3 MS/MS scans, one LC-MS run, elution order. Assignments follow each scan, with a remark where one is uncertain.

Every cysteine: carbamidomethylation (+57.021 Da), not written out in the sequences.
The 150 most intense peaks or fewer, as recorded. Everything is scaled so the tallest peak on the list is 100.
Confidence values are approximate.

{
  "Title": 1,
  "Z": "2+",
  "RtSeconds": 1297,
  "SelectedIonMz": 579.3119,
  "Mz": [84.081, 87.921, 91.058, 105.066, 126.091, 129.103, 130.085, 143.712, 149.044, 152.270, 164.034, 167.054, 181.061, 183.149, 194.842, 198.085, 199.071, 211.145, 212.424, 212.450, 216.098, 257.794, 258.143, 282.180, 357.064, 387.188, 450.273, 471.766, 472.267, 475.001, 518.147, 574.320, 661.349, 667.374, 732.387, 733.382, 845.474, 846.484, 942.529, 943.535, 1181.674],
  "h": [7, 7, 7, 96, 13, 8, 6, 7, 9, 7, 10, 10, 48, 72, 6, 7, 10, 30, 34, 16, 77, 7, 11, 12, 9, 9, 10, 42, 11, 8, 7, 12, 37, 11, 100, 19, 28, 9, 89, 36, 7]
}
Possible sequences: {"SQPLASK[+42.0106]QEK": "99%"}
Assigned peaks: 574.320: y4, 661.349: y5, 732.387: y6, 845.474: y7, 942.529: y8, 471.766: y8²⁺, 216.098: b2, 129.103: y1-H2O, 130.085: y1-NH3, 258.143: y2-H2O, 387.188: y3-NH3, 198.085: b2-H2O, 199.071: b2-NH3, 183.149: internal PL-CO, 211.145: internal PL, 282.180: internal PLA, 667.374: internal PLASK[+42.0106]Q, 84.081: imm K-NH3, 126.091: imm K(ac)-NH3, 472.267: y8²⁺ M+1, 846.484: y7 M+1, 943.535: y8 M+1

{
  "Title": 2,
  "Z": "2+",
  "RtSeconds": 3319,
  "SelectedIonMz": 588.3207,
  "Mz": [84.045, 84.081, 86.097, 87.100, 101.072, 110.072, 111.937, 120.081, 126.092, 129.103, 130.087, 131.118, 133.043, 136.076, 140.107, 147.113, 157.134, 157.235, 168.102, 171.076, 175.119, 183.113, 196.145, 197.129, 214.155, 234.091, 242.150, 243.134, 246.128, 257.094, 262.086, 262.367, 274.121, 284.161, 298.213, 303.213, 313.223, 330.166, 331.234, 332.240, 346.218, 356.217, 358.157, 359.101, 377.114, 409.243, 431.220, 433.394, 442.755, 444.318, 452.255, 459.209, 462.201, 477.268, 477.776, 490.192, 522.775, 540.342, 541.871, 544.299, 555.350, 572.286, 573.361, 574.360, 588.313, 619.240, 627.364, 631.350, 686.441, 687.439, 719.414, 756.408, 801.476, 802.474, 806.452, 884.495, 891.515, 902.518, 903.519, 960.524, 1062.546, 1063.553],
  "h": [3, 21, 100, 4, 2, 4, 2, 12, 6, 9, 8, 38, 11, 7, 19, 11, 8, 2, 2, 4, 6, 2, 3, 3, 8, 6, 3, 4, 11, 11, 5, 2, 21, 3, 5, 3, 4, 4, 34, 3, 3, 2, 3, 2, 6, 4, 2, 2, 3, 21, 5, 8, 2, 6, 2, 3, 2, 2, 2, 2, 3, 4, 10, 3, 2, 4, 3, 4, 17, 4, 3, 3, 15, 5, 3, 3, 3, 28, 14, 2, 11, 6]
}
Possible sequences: {"M[+15.9949]NLDLIK[+56.0262]EK": "55%", "M[+15.9949]NLDLIEK[+56.0262]K": "10%"}
The order of two neighbouring residues is in doubt.
Assigned peaks (best match): 147.113: y1, 573.361: y4, 686.441: y5, 801.476: y6, 262.086: b2, 490.192: b4, 129.103: y1-H2O, 130.087: y1-NH3, 555.350: y4-H2O, 234.091: a2, 462.201: a4, 540.342: internal LIK[+56.0262]E, 84.045: imm E-H2O, 84.081: imm K-NH3, 86.097: imm L/I, 87.100: imm L/I M+1, 574.360: y4 M+1, 687.439: y5 M+1, 802.474: y6 M+1

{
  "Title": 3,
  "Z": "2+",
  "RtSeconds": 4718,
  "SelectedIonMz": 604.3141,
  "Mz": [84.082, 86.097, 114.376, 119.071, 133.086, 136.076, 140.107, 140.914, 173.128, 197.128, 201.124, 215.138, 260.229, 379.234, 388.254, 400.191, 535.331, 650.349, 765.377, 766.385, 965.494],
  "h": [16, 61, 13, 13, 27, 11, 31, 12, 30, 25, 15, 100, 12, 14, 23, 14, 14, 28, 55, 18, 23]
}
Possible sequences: {"ELSLDDFK[+56.0262]GK": "75%", "ELSLDDFKGK[+56.0262]": "15%"}
The fragments leave the site open.
Assigned peaks (best match): 388.254: y3, 535.331: y4, 650.349: y5, 765.377: y6, 965.494: y8, 215.138: a2, 173.128: internal LS-CO, 201.124: internal LS, 84.082: imm K-NH3, 86.097: imm L/I, 766.385: y6 M+1

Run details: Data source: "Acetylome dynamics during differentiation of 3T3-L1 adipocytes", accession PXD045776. Sample species: Mus musculus. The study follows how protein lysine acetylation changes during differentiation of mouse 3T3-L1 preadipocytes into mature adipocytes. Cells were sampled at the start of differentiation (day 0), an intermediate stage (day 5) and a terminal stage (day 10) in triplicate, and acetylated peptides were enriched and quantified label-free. Sample conditions: strain: 3T3-L1; material: differentiating adipocyte cells; extract: acetyl-lysine peptide immunoaffinity enrichment. Protease for the digest: trypsin. MS used: Q Exactive HF.